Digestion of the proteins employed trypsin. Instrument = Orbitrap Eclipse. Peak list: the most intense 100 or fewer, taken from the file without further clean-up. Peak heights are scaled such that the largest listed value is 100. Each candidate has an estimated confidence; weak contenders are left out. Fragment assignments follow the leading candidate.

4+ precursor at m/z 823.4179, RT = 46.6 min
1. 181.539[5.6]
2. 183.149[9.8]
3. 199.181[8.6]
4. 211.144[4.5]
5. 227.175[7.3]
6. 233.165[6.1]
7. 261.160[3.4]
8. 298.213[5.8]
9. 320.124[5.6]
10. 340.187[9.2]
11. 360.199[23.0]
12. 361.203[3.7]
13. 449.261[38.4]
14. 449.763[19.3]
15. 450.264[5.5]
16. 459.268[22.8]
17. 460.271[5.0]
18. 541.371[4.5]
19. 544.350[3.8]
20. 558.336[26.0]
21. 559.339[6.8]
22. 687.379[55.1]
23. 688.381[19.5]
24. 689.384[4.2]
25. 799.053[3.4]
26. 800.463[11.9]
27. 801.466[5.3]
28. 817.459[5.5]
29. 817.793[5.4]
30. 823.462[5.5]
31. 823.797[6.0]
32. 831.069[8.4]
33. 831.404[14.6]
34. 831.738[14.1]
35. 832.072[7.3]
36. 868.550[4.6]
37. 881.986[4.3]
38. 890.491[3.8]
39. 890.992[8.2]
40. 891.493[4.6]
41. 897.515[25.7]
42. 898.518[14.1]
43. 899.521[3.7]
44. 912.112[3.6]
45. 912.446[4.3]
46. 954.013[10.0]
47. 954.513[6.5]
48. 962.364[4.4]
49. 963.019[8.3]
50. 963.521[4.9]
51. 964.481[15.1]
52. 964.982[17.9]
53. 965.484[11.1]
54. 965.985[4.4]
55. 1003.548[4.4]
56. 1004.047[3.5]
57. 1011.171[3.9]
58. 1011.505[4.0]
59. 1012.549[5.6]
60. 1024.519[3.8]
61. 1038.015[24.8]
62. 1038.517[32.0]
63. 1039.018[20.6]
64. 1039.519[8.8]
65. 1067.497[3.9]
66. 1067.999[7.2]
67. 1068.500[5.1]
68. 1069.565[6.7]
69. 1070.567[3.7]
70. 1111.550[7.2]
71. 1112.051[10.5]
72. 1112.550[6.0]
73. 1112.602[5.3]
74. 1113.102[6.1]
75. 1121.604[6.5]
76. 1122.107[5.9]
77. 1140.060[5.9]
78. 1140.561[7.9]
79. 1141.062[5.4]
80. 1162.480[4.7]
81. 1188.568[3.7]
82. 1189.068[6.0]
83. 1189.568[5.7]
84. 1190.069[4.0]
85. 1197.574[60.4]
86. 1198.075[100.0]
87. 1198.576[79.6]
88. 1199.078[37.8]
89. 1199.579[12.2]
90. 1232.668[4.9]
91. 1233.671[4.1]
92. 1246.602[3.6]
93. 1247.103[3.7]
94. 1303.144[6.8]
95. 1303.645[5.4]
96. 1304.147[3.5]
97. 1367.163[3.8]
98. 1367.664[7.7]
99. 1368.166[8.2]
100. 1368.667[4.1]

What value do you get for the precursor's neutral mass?
Subtract 1.00728 from the m/z and multiply the result by 4: 3289.642 Da.

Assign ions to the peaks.
360.199: y3, 459.268: y4, 558.336: y5, 687.379: y6, 800.463: y7, 897.515: y8, 449.261: y8^2, 1012.549: y9, 1069.565: y10, 261.160: b2, 1232.668: b11, 964.481: b17^2, 1038.015: b18^2, 1111.550: b19^2, 1140.060: b20^2, 1197.574: b21^2, 831.069: b22^3, 1367.163: b24^2, 1188.568: b21-H2O^2, 1189.068: b21-NH3^2, 233.165: a2, 183.149: int(PI-CO), 199.181: int(LI-CO), 211.144: int(PI), 227.175: int(LI), 320.124: int(FGD), 340.187: int(PIE), 361.203: y3 13C, 449.763: y8^2 13C, 450.264: y8^2 13C2, 460.271: y4 13C, 559.339: y5 13C, 688.381: y6 13C, 689.384: y6 13C2, 801.466: y7 13C, 831.404: b22^3 13C, 831.738: b22^3 13C2, 832.072: b22^3 13C3, 898.518: y8 13C, 899.521: y8 13C2, 964.982: b17^2 13C, 965.484: b17^2 13C2, 965.985: b17^2 13C3, 1038.517: b18^2 13C, 1039.018: b18^2 13C2, 1039.519: b18^2 13C3, 1070.567: y10 13C, 1112.051: b19^2 13C, 1112.550: b19^2 13C2, 1140.561: b20^2 13C, 1141.062: b20^2 13C2, 1189.568: b21-NH3^2 13C, 1190.069: b21-NH3^2 13C2, 1198.075: b21^2 13C, 1198.576: b21^2 13C2, 1199.078: b21^2 13C3, 1233.671: b11 13C, 1367.664: b24^2 13C, 1368.166: b24^2 13C2, 1368.667: b24^2 13C3

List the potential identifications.
LFSSLFSHSLISIHDNEFFGDPIEVVGQR (prob. 0.99)

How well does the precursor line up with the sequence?
With a calculated m/z of 823.4175, the error comes to +0.5 ppm.